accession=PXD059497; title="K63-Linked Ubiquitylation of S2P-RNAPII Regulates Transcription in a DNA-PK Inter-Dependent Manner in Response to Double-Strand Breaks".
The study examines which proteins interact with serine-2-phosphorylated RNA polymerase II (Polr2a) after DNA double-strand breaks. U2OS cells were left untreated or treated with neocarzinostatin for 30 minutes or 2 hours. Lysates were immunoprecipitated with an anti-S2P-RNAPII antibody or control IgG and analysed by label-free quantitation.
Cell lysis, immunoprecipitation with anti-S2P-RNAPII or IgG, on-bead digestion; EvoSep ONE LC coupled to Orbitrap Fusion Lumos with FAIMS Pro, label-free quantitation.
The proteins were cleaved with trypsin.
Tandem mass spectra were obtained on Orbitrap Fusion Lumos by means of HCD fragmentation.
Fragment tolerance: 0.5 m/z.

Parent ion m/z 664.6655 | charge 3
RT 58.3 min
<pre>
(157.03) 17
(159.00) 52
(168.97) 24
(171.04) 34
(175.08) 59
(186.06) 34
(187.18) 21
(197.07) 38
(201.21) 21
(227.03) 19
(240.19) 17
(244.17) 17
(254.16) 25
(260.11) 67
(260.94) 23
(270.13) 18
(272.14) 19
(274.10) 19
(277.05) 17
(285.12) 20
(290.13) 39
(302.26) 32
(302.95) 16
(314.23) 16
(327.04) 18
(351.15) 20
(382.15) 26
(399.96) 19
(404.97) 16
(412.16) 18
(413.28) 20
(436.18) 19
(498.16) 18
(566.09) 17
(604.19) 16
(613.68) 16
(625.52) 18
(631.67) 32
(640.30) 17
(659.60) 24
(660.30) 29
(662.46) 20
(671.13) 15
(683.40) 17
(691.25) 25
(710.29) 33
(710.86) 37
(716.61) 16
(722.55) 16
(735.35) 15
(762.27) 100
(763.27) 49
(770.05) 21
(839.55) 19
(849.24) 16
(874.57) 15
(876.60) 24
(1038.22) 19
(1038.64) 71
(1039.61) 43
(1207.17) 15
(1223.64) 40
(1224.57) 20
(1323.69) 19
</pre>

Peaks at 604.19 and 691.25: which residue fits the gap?
That is a gap of 87.06, so it matches serine (S) (residue mass 87.03).

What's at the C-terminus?
That is arginine (R).

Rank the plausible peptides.
#1 GLTWDPVGKYIASQADDR, 99%

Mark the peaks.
{"762.27": "y7", "1038.64": "y9", "175.08": "y1", "159.00": "immonium W", "763.27": "y7 isotope", "1039.61": "y9 isotope", "1223.64": "y11", "290.13": "y2", "710.86": "y13++", "171.04": "b2", "691.25": "y6", "254.16": "b3-H2O", "1224.57": "y11 isotope", "272.14": "b3", "244.17": "a3", "157.03": "y1-H2O", "604.19": "y5"}

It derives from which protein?
Protein HIRA (HIRA, P54198), residues 179 to 196.

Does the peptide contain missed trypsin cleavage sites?
1 skipped, after K9.

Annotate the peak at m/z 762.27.
m/z 762.27 is labelled y7, which refers to the last 7 residues (ASQADDR), charge 1+.

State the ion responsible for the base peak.
Assignment for m/z 762.27: y7, i.e. the last 7 residues (ASQADDR), charge 1+.